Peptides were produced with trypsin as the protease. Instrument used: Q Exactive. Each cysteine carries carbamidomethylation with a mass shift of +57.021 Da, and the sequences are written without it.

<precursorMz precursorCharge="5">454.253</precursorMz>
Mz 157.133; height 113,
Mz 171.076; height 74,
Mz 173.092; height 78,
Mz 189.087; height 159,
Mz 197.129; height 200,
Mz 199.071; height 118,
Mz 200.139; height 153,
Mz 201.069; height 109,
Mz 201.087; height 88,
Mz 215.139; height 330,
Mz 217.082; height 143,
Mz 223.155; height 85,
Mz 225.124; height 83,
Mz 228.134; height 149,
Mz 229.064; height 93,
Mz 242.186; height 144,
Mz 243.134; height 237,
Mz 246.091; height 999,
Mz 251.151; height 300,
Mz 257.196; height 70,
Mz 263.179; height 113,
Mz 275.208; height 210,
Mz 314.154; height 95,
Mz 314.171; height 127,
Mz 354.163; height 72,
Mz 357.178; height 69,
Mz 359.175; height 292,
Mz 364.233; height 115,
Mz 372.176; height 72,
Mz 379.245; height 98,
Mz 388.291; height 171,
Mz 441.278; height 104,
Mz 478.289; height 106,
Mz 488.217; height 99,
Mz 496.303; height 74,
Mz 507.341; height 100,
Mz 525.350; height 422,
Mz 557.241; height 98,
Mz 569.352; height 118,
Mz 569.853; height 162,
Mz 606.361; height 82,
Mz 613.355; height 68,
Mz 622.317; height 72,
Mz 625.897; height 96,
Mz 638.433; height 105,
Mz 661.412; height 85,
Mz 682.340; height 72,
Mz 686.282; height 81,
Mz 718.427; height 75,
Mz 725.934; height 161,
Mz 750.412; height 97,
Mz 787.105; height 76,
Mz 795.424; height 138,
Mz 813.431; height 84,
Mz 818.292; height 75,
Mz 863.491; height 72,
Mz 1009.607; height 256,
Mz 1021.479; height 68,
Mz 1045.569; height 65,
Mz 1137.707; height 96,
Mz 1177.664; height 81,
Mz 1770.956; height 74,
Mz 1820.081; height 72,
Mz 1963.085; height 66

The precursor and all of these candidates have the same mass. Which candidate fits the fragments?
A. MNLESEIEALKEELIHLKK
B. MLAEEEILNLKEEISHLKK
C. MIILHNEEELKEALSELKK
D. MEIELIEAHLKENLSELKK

MNLESEIEALKEELIHLKK, choice A. b and y ions matched in the spectrum: 15 for A, 4 for B, 2 for C and 2 for D.

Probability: 99%
Annotation: 275.208 -> y(2) +KK | 388.291 -> y(3) +L | 525.350 -> y(4) +H | 263.179 -> y(4)²⁺ | 638.433 -> y(5) +I | 1009.607 -> y(8) +EEL | 1137.707 -> y(9) +K | 569.352 -> y(9)²⁺ | 625.897 -> y(10)²⁺ +L | 661.412 -> y(11)²⁺ +A | 441.278 -> y(11)³⁺ | 725.934 -> y(12)²⁺ +E | 246.091 -> b(2) +MN | 359.175 -> b(3) +L | 488.217 -> b(4) +E | 257.196 -> y(2)-H2O | 507.341 -> y(4)-H2O | 496.303 -> y(8)-H2O²⁺ | 229.064 -> b(2)-NH3 | 557.241 -> b(5)-H2O | 686.282 -> b(6)-H2O | 173.092 -> internal EA-CO | 189.087 -> internal ES-CO | 199.071 -> internal ES-H2O | 200.139 -> internal NL-CO | 201.087 -> internal EA | 215.139 -> internal LE-CO | 217.082 -> internal ES | 223.155 -> internal IH-CO | 225.124 -> internal LE-H2O | 228.134 -> internal NL | 242.186 -> internal LK | 243.134 -> internal LE | 251.151 -> internal IH | 314.171 -> internal IEA | 354.163 -> internal EIE-H2O | 357.178 -> internal NLE | 364.233 -> internal LIH | 372.176 -> internal EIE | 379.245 -> internal HLK | 569.853 -> y(9)²⁺+i